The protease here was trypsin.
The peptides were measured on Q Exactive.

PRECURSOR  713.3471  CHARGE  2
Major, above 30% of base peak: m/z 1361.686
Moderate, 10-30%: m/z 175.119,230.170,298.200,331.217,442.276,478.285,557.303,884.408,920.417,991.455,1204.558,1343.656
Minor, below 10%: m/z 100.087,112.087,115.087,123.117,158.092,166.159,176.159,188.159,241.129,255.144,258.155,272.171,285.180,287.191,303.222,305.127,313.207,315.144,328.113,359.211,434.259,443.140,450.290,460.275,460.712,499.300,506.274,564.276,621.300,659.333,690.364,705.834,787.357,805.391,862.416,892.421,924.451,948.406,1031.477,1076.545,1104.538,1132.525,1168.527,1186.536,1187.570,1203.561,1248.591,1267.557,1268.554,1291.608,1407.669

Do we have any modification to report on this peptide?
Yep: a TMT 6/10/11-plex tag on the N-terminus and oxidation on M9.

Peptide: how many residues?
Its length is 10 residues.

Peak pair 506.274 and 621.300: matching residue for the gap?
They sit 115.026 apart, and that matches aspartate (D) (residue mass 115.027).

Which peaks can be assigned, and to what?
Imm-R-NH3 (112.087) | y1-NH3 (158.092) | y1 (175.119) | whole tag (230.170) | y2-CH4SO (258.155) | a1 (303.222) | y2-NH3 (305.127) | internal-PDD (328.113) | b1 (331.217) | y4-CH4SO (442.276) | internal-PDDD (443.140) | a2 (450.290) | b2-H2O (460.275) | b2 (478.285) | y4 (506.274) | y5-CH4SO (557.303) | y5 (621.300) | b4 (690.364) | y7-CH4SO (787.357) | b5 (805.391) | y8-CH4SO (884.408) | a6 (892.421) | b6 (920.417) | y8 (948.406) | b7 (991.455) | y9-CH4SO (1031.477) | a8 (1076.545) | b8 (1104.538) | b9-CH4SO (1187.570)

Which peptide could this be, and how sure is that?
(+229.16)-TFPDDDALM(+15.99)R - 99%

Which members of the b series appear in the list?
b1, b2, b4, b5, b6, b7 and b8.

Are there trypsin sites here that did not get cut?
No.

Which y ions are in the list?
y1, y4, y5 and y8.

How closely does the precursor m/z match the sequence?
The deviation from the calculated m/z of 713.3477 is -0.9 ppm.